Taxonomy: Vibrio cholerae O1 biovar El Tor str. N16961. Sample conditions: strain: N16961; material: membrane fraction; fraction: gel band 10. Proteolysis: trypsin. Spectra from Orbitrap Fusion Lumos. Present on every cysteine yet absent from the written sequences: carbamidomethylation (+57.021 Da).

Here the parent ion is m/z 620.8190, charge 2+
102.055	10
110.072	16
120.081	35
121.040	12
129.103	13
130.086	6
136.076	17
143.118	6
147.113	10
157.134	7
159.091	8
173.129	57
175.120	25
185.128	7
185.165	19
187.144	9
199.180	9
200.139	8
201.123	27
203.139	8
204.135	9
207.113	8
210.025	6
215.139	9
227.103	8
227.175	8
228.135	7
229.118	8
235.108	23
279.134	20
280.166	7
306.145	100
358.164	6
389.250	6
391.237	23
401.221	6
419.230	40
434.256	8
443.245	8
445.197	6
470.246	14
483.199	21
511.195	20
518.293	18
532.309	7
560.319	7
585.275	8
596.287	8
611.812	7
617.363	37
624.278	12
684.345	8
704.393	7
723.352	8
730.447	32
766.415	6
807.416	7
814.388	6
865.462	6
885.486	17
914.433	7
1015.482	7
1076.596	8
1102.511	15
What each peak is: 102.055 -> immonium E, 110.072 -> immonium H, 120.081 -> immonium F, 175.120 -> y1, 389.250 -> y3, 434.256 -> y7 2+, 483.199 -> a4, 511.195 -> b4, 518.293 -> y4, 596.287 -> a5, 611.812 -> precursor-H2O 2+, 617.363 -> y5, 624.278 -> b5, 723.352 -> b6, 730.447 -> y6
Putative peptide: (pyro)-QFDHLVETLR
Assignment confidence: high, 99%
Calculated mass: 1239.6248 Da | Error: -1.1 ppm | Share of listed intensity explained: 29% | Bond coverage: 6 of 9 | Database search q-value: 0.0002 | From protein: RNA polymerase sigma factor RpoD (rpoD, Q9KUK1) | Protein positions: 277-286 | Organism: Vibrio cholerae | Precursor neutral mass: 1239.623 Da | Order taken from the database: Q1-D3, T8-L9